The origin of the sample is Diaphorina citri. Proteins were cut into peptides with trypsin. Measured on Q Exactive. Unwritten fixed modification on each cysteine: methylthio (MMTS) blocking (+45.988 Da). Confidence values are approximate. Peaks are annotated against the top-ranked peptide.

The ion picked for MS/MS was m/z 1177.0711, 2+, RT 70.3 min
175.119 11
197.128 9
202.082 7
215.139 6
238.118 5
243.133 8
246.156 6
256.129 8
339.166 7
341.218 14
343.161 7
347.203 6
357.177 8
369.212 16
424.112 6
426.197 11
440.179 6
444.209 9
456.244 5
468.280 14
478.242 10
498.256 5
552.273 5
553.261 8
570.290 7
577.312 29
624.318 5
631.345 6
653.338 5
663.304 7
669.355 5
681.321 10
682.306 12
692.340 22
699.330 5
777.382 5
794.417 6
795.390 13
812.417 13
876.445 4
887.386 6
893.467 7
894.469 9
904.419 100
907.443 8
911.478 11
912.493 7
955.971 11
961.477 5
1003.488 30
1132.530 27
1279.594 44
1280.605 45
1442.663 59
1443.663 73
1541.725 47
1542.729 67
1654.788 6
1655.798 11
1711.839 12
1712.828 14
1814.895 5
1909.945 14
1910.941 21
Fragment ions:
- y1+, 175.119
- internal-VP, 197.128
- internal-NS, 202.082
- a2+, 215.139
- internal-PTG-H2O, 238.118
- b2+, 243.133
- y2+, 246.156
- internal-PTG, 256.129
- b3-H2O+, 339.166
- internal-SPTG, 343.161
- y3+, 347.203
- b3+, 357.177
- internal-PTGI, 369.212
- b4-H2O+, 426.197
- internal-YFE, 440.179
- b4+, 444.209
- internal-PTGIV, 468.280
- y4+, 478.242
- y5+, 577.312
- internal-PTGIVY, 631.345
- b7-H2O+, 681.321
- b7-NH3+, 682.306
- y6+, 692.340
- b7+, 699.330
- b8-NH3+, 795.390
- b8+, 812.417
- y8-NH3+, 887.386
- b9-H2O+, 893.467
- y8+, 904.419
- b9+, 911.478
- y9+, 1003.488
- y10+, 1132.530
- y11+, 1279.594
- y11+ isotope, 1280.605
- y12+, 1442.663
- y12+ isotope, 1443.663
- y13+, 1541.725
- y13+ isotope, 1542.729
- y15+, 1711.839
- y15+ isotope, 1712.828
- y17+, 1909.945
- y17+ isotope, 1910.941
Best match: EINSPTGIVYFEVPDDVMTAR, near certain
Chemical formula: C104H161N25O35S
Mass error: -1.3 ppm
Explained intensity: 85%
Cleavages seen: 17 of 20
From protein: Adenylate kinase isoenzyme 1-like (LOC103520645, A0A1S3DKY6)
Location: 36-56
Taxon: Diaphorina citri
Residues the ladder does not order: E1-I2, P5-T6, P14-D15